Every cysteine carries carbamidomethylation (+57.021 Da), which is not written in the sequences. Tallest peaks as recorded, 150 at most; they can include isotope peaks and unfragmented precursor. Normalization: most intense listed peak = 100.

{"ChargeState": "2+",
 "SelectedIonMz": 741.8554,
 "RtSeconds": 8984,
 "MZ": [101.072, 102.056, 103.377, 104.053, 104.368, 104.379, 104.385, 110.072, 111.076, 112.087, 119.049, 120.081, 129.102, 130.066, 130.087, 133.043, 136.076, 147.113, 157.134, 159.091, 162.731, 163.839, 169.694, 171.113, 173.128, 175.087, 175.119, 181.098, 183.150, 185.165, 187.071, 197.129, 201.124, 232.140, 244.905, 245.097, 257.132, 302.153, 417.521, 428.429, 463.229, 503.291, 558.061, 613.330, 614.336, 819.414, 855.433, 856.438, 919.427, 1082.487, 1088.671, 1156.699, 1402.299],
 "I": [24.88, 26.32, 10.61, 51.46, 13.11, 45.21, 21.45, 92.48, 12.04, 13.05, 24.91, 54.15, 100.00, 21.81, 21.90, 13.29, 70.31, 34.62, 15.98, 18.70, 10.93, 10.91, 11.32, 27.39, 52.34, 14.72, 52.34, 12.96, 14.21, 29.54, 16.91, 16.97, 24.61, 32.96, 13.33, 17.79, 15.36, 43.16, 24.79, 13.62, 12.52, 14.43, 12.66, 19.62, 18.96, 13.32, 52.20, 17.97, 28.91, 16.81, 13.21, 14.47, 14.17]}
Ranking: {"GLMVYPM[Oxidation]GGTIDGR": 0.90}
Modified residues: oxidation on M7; Theoretical neutral mass: 1481.7007 Da; Precursor error: -3.0 ppm; Intensity explained: 29%; Bonds covered: 6 of 13; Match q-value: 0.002; Taxon: Bordetella bronchiseptica; Neutral mass: 1481.696 Da
Peak assignments:
* 104.053 = Imm-M
* 112.087 = Imm-R-NH3
* 136.076 = Imm-Y
* 171.113 = b2
* 175.119 = y1
* 232.140 = y2
* 302.153 = b3
* 855.433 = y9-CH4SO
* 856.438 = y9-CH4SO isotope
* 919.427 = y9
* 1082.487 = y10

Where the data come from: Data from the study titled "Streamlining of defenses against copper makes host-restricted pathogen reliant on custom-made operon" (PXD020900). The sample was sourced from Bordetella bronchiseptica. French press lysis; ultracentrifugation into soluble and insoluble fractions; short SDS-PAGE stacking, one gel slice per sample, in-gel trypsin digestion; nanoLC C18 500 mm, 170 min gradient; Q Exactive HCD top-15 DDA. Sample conditions: material: cells; medium: Stainer-Scholte medium. The proteins were cleaved with trypsin. Which instrument? Q Exactive.